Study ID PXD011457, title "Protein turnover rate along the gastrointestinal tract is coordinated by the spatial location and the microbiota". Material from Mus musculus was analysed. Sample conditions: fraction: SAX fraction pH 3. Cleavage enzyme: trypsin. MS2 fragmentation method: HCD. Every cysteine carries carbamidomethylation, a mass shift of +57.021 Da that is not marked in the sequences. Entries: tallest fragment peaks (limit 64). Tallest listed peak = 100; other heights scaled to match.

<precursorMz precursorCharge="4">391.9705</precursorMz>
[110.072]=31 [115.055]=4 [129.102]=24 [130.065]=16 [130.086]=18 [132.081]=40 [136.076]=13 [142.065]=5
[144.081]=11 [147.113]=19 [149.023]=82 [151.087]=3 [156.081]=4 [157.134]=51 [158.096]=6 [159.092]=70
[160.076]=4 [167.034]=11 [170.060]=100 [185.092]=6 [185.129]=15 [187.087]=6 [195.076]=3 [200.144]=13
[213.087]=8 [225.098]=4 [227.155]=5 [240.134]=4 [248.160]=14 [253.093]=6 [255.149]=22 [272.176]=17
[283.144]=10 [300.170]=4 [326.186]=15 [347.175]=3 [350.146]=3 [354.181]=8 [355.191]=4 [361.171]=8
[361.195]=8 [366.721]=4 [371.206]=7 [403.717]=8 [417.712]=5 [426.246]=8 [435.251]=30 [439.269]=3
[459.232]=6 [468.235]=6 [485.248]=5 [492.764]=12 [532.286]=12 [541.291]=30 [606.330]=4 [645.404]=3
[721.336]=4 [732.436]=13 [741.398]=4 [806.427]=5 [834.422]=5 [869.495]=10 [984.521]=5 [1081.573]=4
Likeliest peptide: WLAIPDHSRQLTK
Est. probability: 0.99
Mods: none; Molecular formula: C71H113N21O19; Theoretical neutral mass: 1563.8522 Da; Intensity explained: 39%; Bonds covered: 9 of 12; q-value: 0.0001; Protein match: Enoyl-CoA delta isomerase 1, mitochondrial (Eci1, P42125); Protein's organism: Mus musculus; Neutral mass: 1563.853 Da
Marked peaks: 110.072 [Imm-H], 129.102 [y1-18], 130.086 [y1-17], 147.113 [y1], 159.092 [Imm-W], 248.160 [y2], 272.176 [a2], 300.170 [b2], 350.146 [PDH internal], 361.195 [y9^3], 366.721 [y6^2], 371.206 [b3], 426.246 [y7-18^2], 435.251 [y7^2], 492.764 [y8^2], 532.286 [y9-18^2], 541.291 [y9^2], 645.404 [y5], 721.336 [PDHSRQ internal], 732.436 [y6], 869.495 [y7], 984.521 [y8], 1081.573 [y9]